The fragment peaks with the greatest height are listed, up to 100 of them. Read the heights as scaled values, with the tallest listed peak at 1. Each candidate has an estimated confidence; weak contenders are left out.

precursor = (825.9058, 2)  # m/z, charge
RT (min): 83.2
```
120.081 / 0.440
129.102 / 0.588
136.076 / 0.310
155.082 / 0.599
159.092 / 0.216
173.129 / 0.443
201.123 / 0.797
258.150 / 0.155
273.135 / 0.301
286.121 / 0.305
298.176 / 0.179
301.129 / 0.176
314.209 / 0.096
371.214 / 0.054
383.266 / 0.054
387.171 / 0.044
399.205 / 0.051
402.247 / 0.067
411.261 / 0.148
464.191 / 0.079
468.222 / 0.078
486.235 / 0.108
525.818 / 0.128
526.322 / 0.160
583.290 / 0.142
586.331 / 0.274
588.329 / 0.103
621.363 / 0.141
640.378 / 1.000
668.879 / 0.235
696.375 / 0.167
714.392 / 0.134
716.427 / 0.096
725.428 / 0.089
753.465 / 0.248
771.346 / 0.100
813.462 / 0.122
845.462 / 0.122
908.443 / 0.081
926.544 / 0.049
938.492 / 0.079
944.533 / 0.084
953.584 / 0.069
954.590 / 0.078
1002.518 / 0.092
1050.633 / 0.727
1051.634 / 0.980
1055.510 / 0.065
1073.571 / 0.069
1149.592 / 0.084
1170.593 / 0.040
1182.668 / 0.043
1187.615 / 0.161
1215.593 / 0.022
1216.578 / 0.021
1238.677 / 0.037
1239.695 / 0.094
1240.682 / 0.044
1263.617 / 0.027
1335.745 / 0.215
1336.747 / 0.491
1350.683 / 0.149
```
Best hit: NWYNEVEKWLGGR - high, 99%
Modified residues: none; Monoisotopic mass: 1649.7950 Da; Backbone bonds with an ion: 8 of 12; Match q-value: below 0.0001; Protein match: DNA repair and recombination protein RAD54-like (Rad54l, P70270); Position in protein: 225-237; Residues the ladder does not order: N1-W2, L10-R13
Ion assignments: y4 at 402.25 | y5 at 588.33 | y6 at 716.43 | y7 at 845.46 | y8 at 944.53 | y9 at 1073.57 | y10 at 1187.62 | y11 at 1350.68 | b2 at 301.13 | b3 at 464.19 | y10-NH3 at 1170.59 | a2 at 273.14 | immonium Y at 136.08 | immonium W at 159.09
Looks chimeric with: TVIPGMPTVIPPGLTR, charge 2, m/z 824.98; its peaks: b2 at 201.12 | b3 at 314.21 | b4 at 411.26 | y6 at 640.38 | b7 at 696.38 | y7 at 753.47 | y9 at 953.58 | y10 at 1050.63 | y13 at 1335.75

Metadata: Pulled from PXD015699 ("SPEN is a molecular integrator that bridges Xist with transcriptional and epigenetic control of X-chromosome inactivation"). This sample is of Mus musculus origin. Recorded for this sample: material: nuclear extract; extract: GFP-trap immunoprecipitate. Proteolysis was carried out with trypsin. Spectra from Q Exactive HF-X, fragmentation method HCD.